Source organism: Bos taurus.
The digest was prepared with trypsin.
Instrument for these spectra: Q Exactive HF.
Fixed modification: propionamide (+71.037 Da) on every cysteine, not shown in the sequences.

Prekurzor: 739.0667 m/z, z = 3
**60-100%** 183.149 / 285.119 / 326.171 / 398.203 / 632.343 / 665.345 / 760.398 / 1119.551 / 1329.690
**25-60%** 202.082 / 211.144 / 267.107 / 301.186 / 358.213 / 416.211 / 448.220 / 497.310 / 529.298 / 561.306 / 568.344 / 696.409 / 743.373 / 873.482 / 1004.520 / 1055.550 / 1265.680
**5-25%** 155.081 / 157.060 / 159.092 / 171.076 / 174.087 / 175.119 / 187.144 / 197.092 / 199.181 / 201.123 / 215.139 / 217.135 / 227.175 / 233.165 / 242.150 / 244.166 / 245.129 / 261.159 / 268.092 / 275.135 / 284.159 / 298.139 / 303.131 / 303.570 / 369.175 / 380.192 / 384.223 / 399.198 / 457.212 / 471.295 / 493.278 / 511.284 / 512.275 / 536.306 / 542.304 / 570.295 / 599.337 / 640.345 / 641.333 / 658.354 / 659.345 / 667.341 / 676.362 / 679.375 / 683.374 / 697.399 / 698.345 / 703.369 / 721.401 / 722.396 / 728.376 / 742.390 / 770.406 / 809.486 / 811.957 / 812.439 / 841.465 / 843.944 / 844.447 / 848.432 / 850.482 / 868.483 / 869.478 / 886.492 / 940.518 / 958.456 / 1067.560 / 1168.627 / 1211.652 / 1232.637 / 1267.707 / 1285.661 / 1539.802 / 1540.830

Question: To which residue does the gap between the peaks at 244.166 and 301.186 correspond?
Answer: Measured gap 57.020 versus residue mass 57.021: a match to glycine (G).

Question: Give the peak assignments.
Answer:
155.08 internal GP
174.09 a2
183.15 internal PL-CO
187.14 internal TI-CO
199.18 internal II-CO
202.08 b2
211.14 internal PL
215.14 internal TI
227.18 internal II
233.17 internal IF-CO
242.15 internal LQ
244.17 y2
245.13 internal FP
261.16 internal IF
275.14 a3
284.16 y3-NH3
285.12 b3-H2O
301.19 y3
303.13 b3
326.17 internal PID
358.21 internal IFP
384.22 y4-CH4SO
398.20 b4-H2O
416.21 b4
448.22 y4
457.21 internal PIDM
471.30 internal IIFP
511.28 b5-H2O
512.28 b5-NH3
529.30 b5
536.31 internal PLPID
561.31 y5
568.34 y6-CH4SO
570.30 internal PIDML
632.34 y6
658.35 b6-H2O
659.35 b6-NH3
665.35 y12++
667.34 internal PLPIDM
676.36 b6
743.37 y7-NH3
760.40 y7
770.41 y14++
809.49 y8-CH4SO
843.94 y15++
844.45 y15++ iso1
868.48 b8-H2O
869.48 b8-NH3
873.48 y8
886.49 b8
940.52 y9-CH4SO
1004.52 y9
1055.55 y10-CH4SO
1119.55 y10
1168.63 y11-CH4SO
1211.65 b11
1232.64 y11
1265.68 y12-CH4SO
1329.69 y12
1539.80 y14

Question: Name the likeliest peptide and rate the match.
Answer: NSTIIFPLPIDMLQAIM[+15.9949]GPK
Certainty: 0.99

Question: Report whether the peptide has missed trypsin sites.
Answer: None present.

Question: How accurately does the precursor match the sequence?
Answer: -0.4 ppm, based on a calculated m/z of 739.0670.

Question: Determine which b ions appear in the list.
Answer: b2, b3, b4, b5, b6, b8 and b11.